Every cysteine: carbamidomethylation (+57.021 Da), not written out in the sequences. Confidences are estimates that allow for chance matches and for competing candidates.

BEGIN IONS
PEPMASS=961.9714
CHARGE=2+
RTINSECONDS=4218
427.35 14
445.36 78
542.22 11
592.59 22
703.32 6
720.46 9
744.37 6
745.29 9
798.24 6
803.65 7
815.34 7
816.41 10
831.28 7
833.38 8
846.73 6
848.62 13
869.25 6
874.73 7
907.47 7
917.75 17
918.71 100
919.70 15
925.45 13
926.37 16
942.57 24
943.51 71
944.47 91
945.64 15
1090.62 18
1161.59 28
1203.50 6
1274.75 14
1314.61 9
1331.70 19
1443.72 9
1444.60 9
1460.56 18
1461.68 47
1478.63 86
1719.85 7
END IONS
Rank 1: ANSFTQLAQNQQFPGSGK
Certainty: near certain
Chemical formula: C83H127N25O28; Calculated monoisotopic mass: 1921.9282 Da; Mass error: +0.0 ppm; Protein match: SED5-binding protein 2 (SFB2, P53953); Location: 49-66; Species: Saccharomyces cerevisiae; Order not shown by the fragments: A1-Q6, Q9-N10, P14-S16, G17-K18
Marked peaks: 445.36 y5+ | 592.59 y6+ | 720.46 y7+ | 848.62 y8+ | 1090.62 y10+ | 1161.59 y11+ | 1274.75 y12+ | 833.38 b8+ | 1203.50 b11+ | 1331.70 b12+ | 1478.63 b13+ | 1719.85 b16+ | 427.35 y5-H2O+ | 703.32 y7-NH3+ | 917.75 y17-H2O++ | 744.37 b7-H2O+ | 745.29 b7-NH3+ | 816.41 b8-NH3+ | 943.51 b9-H2O+ | 1314.61 b12-NH3+ | 1461.68 b13-NH3+ | 944.47 b9-NH3+ or y9-H2O+

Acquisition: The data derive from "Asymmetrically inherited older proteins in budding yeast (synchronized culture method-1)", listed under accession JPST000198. The sample under study is from Saccharomyces cerevisiae. The sample: material: mother cells; treatment: alpha-factor synchronization; time: one cell cycle after G1 release; fraction: fraction 23. The protein sample was treated with trypsin for digestion. Acquisition was done on LTQ Orbitrap. Fragments were measured at unit resolution, so match them within 0.5 m/z.